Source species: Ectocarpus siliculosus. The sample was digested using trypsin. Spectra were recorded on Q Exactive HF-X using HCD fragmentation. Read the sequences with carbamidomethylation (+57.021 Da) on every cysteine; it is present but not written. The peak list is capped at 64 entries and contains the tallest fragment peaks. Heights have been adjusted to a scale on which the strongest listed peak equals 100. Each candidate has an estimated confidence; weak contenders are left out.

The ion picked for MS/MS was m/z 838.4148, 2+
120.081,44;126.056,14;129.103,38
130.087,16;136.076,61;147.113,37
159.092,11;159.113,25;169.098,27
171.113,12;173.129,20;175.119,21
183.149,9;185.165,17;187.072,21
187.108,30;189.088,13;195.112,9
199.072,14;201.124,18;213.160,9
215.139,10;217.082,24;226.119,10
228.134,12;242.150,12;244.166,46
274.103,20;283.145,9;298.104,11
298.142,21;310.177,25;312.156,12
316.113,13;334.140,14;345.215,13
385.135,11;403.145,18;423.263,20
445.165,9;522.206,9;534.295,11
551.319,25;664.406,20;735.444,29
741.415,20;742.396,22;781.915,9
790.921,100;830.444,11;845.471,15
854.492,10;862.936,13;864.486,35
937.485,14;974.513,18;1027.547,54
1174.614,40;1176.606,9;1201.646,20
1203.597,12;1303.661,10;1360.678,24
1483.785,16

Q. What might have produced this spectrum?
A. VSEGEFYEALQLYK
Assignment confidence: 0.99

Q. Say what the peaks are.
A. 147.113 = y1 +K, 310.177 = y2 +Y, 423.263 = y3 +L, 551.319 = y4 +Q, 664.406 = y5 +L, 735.444 = y6 +A, 864.486 = y7 +E, 1027.547 = y8 +Y, 1174.614 = y9 +F, 1303.661 = y10 +E, 1360.678 = y11 +G, 187.108 = b2 +VS, 129.103 = y1-H2O, 130.087 = y1-NH3, 534.295 = y4-NH3, 169.098 = b2-H2O, 298.142 = b3-H2O, 159.113 = a2, 187.072 = int. EG, 189.088 = int. SE-CO, 199.072 = int. SE-H2O, 217.082 = int. SE, 242.150 = int. LQ, 274.103 = int. SEG, 298.104 = int. EGE-H2O, 316.113 = int. EGE, 334.140 = int. GEF, 403.145 = int. SEGE, 120.081 = imm(F), 136.076 = imm(Y)

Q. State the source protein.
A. Golgi to ER traffic protein 4 homolog (Esi_0071_0063, D7G636), residues 22 to 35.

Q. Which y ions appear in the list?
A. y1, y2, y3, y4, y5, y6, y7, y8, y9, y10 and y11.

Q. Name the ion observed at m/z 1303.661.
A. The ion observed at m/z 1303.661 is y10. It represents the last 10 residues (EFYEALQLYK), charge 1+.

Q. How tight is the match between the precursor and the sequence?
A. Computed m/z 838.4143, giving +0.6 ppm error.